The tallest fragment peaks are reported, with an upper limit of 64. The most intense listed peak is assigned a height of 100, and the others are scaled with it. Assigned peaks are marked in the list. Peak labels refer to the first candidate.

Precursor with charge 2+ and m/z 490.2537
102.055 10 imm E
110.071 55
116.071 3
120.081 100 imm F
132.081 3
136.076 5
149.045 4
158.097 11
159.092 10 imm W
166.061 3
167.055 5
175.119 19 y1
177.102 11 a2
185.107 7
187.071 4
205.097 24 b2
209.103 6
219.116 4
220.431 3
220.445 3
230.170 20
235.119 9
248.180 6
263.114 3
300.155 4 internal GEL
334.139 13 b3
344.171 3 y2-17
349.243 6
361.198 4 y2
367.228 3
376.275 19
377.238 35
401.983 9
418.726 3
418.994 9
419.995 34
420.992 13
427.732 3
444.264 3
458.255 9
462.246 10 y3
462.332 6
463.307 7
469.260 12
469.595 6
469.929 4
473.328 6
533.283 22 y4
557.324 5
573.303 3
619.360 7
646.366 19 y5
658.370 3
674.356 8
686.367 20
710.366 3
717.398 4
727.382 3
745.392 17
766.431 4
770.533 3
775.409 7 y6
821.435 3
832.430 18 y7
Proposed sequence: FGELATWR (confidence 99%)
Modified residues: none | Calculated monoisotopic mass: 978.4923 Da | Share of listed intensity explained: 39% | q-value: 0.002 | Protein: Multifunctional fusion protein (nuoB, A0ABX6NNN2) | Location: 231-238 | Species: Oceanidesulfovibrio marinus | Order not shown by the fragments: none

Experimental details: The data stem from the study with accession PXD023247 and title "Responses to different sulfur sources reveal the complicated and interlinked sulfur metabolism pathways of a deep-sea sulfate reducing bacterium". Sample from Oceanidesulfovibrio marinus. Conditions of this sample: run type: fraction series; strain: CS1; material: cells. Proteolytic enzyme: trypsin. MS/MS on Q Exactive Plus, fragmentation by HCD.